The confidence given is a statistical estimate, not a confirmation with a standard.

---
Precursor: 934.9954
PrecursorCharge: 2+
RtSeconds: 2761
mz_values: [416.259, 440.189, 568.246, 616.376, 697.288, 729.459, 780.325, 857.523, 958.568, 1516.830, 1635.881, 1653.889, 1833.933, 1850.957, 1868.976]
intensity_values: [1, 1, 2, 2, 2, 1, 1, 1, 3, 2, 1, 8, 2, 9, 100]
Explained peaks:
| m/z | ion |
|---|---|
| 416.259 | y3 +LQR |
| 616.376 | y5 +TV |
| 729.459 | y6 +I |
| 857.523 | y7 +Q |
| 958.568 | y8 +T |
| 1516.830 | y13 |
| 1653.889 | y14 +H |
| 440.189 | b4 |
| 568.246 | b5 +Q |
| 697.288 | b6 +E |
| 1635.881 | y14-H2O |
| 780.325 | b7-H2O |
| 1868.976 | parent |
Plausible peptides:
1. TNHSQETLTQITVLQR (prob. 99%)
Modifications: none | Chemical formula: C78H133N25O28 | Mass error: +0.6 ppm | Cleavages seen: 10 of 15 | Observed mass: 1867.976 Da

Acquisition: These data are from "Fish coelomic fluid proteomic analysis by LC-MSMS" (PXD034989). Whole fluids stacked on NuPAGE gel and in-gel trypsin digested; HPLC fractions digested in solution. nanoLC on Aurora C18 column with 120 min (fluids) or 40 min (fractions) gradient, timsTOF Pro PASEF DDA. Enzyme used for proteolysis: trypsin. The measurements were made on timsTOF Pro.